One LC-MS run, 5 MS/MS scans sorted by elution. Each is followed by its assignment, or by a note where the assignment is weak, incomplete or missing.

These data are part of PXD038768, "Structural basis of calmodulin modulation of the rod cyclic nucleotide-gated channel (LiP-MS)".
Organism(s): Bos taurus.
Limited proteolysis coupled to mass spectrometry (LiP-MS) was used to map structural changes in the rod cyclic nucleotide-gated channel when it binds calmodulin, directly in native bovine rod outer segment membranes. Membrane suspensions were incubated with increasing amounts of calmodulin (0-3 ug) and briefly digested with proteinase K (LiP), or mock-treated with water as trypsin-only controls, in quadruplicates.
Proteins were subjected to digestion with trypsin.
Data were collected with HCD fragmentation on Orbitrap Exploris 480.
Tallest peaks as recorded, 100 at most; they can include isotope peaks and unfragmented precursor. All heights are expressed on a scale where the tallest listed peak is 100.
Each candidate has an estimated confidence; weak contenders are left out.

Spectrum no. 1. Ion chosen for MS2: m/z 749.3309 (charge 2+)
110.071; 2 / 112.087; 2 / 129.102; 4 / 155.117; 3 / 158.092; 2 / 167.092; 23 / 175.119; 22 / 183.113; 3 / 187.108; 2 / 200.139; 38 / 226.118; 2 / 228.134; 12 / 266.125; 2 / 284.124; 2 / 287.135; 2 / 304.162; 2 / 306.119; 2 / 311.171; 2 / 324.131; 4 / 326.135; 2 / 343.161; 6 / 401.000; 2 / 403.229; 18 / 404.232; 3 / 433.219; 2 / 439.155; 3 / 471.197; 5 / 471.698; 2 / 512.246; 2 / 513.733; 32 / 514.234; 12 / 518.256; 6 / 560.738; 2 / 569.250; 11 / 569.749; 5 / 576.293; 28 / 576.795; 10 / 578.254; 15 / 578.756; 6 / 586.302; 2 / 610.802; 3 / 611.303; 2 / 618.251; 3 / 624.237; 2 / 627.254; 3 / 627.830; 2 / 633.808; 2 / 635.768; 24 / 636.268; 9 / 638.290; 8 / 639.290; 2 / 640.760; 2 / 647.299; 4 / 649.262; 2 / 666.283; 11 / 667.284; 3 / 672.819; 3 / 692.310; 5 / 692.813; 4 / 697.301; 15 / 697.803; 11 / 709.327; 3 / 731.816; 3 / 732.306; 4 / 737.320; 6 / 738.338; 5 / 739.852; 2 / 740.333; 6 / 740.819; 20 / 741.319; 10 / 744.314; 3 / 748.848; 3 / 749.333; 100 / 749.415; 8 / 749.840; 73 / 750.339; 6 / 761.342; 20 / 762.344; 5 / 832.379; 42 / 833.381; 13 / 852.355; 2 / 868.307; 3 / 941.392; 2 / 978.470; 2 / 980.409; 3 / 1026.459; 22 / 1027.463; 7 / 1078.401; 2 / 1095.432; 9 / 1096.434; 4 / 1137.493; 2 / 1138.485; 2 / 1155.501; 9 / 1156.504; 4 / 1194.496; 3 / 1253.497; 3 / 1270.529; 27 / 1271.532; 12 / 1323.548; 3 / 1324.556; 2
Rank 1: NIDEH(+57.02)ANEDVER (confidence 75%)
Assigned peaks:
175.119,y1
304.162,y2
403.229,y3
518.256,y4
647.299,y5
761.342,y6
832.379,y7
1026.459,y8
513.733,y8^2
1155.501,y9
578.254,y9^2
1270.529,y10
635.768,y10^2
692.310,y11^2
228.134,b2
343.161,b3
666.283,b5
737.320,b6
980.409,b8
1095.432,b9
1194.496,b10
1323.548,b11
158.092,y1-NH3
287.135,y2-NH3
744.314,y6-NH3
1137.493,y9-H2O
569.250,y9-H2O^2
1253.497,y10-NH3
627.254,y10-NH3^2
326.135,b3-NH3
649.262,b5-NH3
1078.401,b9-NH3
200.139,a2
638.290,a5
709.327,a6
740.333,p-H2O^2
740.819,p-NH3^2
749.333,p^2
266.125,internal H(+57.02)A
306.119,internal EH(+57.02)-H2O
324.131,internal EH(+57.02)
439.155,internal DEH(+57.02)
110.071,H immonium
112.087,R-NH3 immonium
404.232,y3 M+1
514.234,y8^2 M+1
569.749,y9-H2O^2 M+1
578.756,y9^2 M+1
636.268,y10^2 M+1
639.290,a5 M+1
667.284,b5 M+1
692.813,y11^2 M+1
741.319,p-NH3^2 M+1
749.840,p^2 M+1
750.339,p^2 M+2
762.344,y6 M+1
833.381,y7 M+1
1027.463,y8 M+1
1096.434,b9 M+1
1156.504,y9 M+1
1271.532,y10 M+1
1324.556,b11 M+1

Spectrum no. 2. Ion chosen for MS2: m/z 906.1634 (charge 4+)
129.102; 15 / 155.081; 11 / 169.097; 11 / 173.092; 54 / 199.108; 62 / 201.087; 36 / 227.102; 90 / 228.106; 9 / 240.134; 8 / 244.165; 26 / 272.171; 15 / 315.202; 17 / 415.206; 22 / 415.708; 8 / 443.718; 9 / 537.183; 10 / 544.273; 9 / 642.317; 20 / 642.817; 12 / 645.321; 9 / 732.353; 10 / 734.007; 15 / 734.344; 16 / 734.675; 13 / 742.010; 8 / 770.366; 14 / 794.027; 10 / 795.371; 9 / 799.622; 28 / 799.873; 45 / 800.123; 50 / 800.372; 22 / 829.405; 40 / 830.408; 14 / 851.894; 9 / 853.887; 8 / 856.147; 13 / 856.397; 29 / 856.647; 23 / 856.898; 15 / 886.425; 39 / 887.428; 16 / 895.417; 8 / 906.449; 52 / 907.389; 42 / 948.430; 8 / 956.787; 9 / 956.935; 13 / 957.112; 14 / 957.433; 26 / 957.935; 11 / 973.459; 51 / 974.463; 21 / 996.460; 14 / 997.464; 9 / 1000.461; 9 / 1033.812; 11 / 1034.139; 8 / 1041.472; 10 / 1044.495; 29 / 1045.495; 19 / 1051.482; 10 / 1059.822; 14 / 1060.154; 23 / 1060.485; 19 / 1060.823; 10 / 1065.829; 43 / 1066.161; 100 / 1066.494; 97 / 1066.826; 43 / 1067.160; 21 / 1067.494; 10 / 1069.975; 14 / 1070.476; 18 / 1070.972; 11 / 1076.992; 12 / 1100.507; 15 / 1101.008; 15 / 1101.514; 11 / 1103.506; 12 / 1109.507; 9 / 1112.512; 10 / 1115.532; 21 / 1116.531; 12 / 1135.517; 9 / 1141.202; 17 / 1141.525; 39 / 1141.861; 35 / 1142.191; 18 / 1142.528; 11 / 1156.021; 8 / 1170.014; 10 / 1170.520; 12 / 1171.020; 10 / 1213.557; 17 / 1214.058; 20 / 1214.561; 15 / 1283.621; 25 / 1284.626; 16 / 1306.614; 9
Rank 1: unidentified

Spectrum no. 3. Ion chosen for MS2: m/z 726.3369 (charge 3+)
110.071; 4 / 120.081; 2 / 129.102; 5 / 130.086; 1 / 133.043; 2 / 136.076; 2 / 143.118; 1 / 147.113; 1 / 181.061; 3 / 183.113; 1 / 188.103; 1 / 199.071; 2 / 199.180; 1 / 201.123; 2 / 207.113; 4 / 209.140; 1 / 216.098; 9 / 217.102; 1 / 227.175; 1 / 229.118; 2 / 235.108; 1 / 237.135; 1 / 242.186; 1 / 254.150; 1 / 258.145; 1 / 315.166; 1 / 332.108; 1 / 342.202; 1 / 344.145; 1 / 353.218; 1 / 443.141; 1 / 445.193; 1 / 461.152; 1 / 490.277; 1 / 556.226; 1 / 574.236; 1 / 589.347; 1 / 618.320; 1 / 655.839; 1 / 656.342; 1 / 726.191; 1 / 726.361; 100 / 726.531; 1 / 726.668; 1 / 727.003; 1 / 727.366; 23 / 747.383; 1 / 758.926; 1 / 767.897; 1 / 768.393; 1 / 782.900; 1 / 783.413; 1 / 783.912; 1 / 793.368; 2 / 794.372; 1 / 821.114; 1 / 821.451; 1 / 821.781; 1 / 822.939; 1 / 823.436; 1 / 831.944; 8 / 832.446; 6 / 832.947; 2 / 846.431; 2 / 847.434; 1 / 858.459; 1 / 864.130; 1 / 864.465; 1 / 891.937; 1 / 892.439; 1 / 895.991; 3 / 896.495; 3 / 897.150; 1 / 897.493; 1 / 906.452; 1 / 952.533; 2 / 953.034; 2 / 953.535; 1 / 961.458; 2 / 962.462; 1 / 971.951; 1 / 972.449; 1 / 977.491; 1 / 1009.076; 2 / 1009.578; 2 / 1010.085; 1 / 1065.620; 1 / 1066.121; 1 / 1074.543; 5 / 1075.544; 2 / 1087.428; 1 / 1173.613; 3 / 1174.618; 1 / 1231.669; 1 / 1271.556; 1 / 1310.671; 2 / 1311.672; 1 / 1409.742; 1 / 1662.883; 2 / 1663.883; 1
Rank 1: no confident match

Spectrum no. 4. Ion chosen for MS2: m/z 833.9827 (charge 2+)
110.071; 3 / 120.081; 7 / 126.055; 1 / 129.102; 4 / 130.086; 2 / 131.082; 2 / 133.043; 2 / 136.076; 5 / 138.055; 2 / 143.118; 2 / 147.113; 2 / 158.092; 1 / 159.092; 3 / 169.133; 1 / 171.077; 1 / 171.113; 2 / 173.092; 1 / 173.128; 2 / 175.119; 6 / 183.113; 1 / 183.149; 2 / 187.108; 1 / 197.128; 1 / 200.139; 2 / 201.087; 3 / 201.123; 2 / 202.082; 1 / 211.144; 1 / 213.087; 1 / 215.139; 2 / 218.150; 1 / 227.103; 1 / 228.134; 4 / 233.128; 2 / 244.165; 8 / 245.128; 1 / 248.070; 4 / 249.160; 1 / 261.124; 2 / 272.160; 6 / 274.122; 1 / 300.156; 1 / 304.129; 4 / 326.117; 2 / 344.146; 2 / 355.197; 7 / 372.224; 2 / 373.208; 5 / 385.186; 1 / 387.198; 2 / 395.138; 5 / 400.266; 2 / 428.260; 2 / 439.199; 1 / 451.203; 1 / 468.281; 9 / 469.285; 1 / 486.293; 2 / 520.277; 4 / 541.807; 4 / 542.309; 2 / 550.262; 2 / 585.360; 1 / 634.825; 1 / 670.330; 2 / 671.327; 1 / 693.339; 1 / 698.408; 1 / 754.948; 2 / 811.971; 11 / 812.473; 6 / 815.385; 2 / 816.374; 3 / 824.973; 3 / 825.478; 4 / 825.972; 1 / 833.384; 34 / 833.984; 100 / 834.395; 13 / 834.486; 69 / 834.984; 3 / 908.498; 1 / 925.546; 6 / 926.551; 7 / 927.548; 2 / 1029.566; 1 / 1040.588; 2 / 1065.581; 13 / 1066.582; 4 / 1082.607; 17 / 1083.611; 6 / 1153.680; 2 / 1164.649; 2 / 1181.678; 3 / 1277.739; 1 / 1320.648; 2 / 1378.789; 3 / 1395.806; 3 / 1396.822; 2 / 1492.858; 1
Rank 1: (+57.02)-TLTLVPLLANNRER (confidence 35%)
Assigned peaks:
175.119,y1
1082.607,y9
541.807,y9^2
1181.678,y10
1395.806,y12
698.408,y12^2
754.948,y13^2
272.160,b2
373.208,b3
486.293,b4
585.360,b5
1492.858,b13
158.092,y1-NH3
1065.581,y9-NH3
1164.649,y10-NH3
1277.739,y11-NH3
1378.789,y12-NH3
355.197,b3-H2O
468.281,b4-H2O
131.082,a1
244.165,a2
824.973,p-H2O^2
825.478,p-NH3^2
833.984,p^2
469.285,b4-H2O M+1
542.309,y9^2 M+1
834.486,p^2 M+1
834.984,p^2 M+2
1066.582,y9-NH3 M+1
1083.611,y9 M+1

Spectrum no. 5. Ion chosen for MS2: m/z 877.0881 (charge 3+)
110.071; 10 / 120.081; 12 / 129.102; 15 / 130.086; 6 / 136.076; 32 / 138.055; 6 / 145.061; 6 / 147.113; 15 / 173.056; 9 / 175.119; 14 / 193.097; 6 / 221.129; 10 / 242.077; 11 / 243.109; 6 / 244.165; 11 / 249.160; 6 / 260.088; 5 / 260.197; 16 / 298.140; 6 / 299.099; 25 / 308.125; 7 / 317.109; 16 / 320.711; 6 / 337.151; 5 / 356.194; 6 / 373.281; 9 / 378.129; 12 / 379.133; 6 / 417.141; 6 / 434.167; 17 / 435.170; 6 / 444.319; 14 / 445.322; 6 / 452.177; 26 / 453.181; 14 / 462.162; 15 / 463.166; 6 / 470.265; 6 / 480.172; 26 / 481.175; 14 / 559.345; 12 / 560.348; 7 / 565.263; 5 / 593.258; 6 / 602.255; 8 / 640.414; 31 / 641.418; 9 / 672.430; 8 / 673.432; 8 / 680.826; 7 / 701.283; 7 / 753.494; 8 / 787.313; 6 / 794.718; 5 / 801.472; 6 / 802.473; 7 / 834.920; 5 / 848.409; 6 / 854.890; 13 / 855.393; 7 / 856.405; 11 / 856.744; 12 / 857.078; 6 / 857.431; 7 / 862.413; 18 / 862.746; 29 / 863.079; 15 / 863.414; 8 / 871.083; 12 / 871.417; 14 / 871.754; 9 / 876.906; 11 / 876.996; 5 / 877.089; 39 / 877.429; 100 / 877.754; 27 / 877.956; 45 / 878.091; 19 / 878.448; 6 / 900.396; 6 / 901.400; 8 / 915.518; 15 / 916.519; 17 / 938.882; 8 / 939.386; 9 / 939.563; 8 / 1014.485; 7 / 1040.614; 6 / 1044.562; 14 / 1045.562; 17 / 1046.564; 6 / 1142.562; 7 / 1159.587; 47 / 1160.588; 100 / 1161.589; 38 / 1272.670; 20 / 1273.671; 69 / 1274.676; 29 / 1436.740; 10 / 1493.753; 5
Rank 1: TFSHELSDFGLESTTGEIPVVAVR and a calcium ion in place of two protons (+37.947 Da), position not fixed by the fragments (confidence 40%)
Assigned peaks:
175.119,y1
640.414,y6
320.711,y6^2
753.494,y7
939.563,y9
1040.614,y10
602.255,b5
701.283,b12^2
938.882,b17^2
221.129,a2
871.083,p-H2O^3
877.089,p^3
110.071,H immonium
120.081,F immonium
641.418,y6 M+1
871.417,p-H2O^3 M+1
871.754,p-H2O^3 M+2
877.429,p^3 M+1
939.386,b17^2 M+1